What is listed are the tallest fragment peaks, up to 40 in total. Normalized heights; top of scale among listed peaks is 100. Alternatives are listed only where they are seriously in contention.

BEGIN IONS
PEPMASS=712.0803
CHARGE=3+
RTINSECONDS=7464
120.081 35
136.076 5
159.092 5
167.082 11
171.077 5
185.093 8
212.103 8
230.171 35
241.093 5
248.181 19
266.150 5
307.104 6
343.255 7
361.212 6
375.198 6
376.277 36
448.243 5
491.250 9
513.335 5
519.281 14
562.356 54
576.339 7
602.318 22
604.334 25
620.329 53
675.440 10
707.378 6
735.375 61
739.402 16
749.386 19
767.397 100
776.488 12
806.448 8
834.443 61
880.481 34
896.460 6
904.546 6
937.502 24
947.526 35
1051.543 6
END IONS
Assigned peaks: imm(W) (159.092), PS-H2O internal (167.082), PS internal (185.093), intact tag (230.171), y1 (376.277), b2 (491.250), y2 (562.356), a3 (576.339), b3 (604.334), y3 (675.440), a4 (707.378), b4 (735.375), y4 (776.488), a5 (806.448), b5 (834.443), y5 (904.546), b6 (947.526)
ID: (tmt)-TC(cam)LMVLPSVQTIWK(tmt), high, 99%
PTMs: a TMT 6/10/11-plex tag on the N-terminus, carbamidomethylation on C2 and a TMT 6/10/11-plex tag on K14
Calculated mass: 2133.2096 Da
Precursor error: +4.4 ppm
Cleavages seen: 10 of 13
Protein: Caveolin-2 (Cav2, Q9WVC3)
Position in protein: 121-134
Precursor neutral mass: 2133.219 Da
Order not shown by the fragments: T1-C2, P7-V9

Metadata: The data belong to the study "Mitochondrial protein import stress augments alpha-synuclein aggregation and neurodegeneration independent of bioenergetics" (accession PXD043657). Sample from Mus musculus. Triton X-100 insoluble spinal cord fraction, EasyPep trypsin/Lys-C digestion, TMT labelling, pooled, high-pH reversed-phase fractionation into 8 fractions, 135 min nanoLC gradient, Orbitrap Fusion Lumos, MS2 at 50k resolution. The sample: material: spinal cord, Triton X-100 insoluble fraction; extract: 0.5% Triton X-100 insoluble fraction. Enzyme used for proteolysis: trypsin. What were the spectra measured on? Orbitrap Fusion Lumos.